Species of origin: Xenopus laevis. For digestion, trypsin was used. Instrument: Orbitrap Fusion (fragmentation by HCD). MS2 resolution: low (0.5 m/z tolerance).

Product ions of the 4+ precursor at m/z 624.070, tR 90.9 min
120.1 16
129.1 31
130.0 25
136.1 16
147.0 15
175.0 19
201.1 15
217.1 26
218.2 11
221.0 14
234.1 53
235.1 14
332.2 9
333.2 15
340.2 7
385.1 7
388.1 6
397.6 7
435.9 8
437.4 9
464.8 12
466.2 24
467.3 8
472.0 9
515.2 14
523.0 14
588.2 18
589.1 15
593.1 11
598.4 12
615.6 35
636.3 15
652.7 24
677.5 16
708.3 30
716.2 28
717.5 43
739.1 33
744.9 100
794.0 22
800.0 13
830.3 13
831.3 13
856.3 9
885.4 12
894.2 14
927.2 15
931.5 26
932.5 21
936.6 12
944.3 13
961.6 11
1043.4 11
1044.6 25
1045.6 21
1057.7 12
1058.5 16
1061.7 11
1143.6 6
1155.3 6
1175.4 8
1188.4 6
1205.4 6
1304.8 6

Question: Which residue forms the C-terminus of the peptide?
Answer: It is lysine (K).

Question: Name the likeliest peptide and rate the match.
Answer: NFSIRVDEVEEMLTNNRIWK (firm)

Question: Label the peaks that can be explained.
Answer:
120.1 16 immonium F
129.1 31 y1-18
130.0 25 n/a
136.1 16 n/a
147.0 15 y1
175.0 19 n/a
201.1 15 n/a
217.1 26 n/a
218.2 11 n/a
221.0 14 n/a
234.1 53 a2
235.1 14 n/a
332.2 9 b3-17
333.2 15 y2
340.2 7 n/a
385.1 7 n/a
388.1 6 n/a
397.6 7 n/a
435.9 8 y10(3+)
437.4 9 n/a
464.8 12 n/a
466.2 24 y7(2+)
467.3 8 n/a
472.0 9 n/a
515.2 14 n/a
523.0 14 y8(2+)
588.2 18 n/a
589.1 15 n/a
593.1 11 y14(3+)
598.4 12 n/a
615.6 35 n/a
636.3 15 n/a
652.7 24 y10(2+)
677.5 16 n/a
708.3 30 n/a
716.2 28 n/a
717.5 43 b6 or y11(2+)
739.1 33 n/a
744.9 100 y18(3+)
794.0 22 y19(3+)
800.0 13 n/a
830.3 13 y6
831.3 13 n/a
856.3 9 n/a
885.4 12 n/a
894.2 14 n/a
927.2 15 n/a
931.5 26 y7
932.5 21 n/a
936.6 12 n/a
944.3 13 b8-17
961.6 11 b8
1043.4 11 b9-17
1044.6 25 y8
1045.6 21 y8 13C
1057.7 12 n/a
1058.5 16 n/a
1061.7 11 n/a
1143.6 6 n/a
1155.3 6 n/a
1175.4 8 y9
1188.4 6 n/a
1205.4 6 n/a
1304.8 6 y10

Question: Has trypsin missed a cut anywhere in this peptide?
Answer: Missed cleavage count: 2; located after R5 and R17.

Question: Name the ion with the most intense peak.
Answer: m/z 744.9 corresponds to y18(3+), i.e. the last 18 residues (SIRVDEVEEMLTNNRIWK), charge 3+.

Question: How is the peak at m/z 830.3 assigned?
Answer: You are looking at y6 at m/z 830.3, which corresponds to the last 6 residues (NNRIWK), charge 1+.

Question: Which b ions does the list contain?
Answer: b8.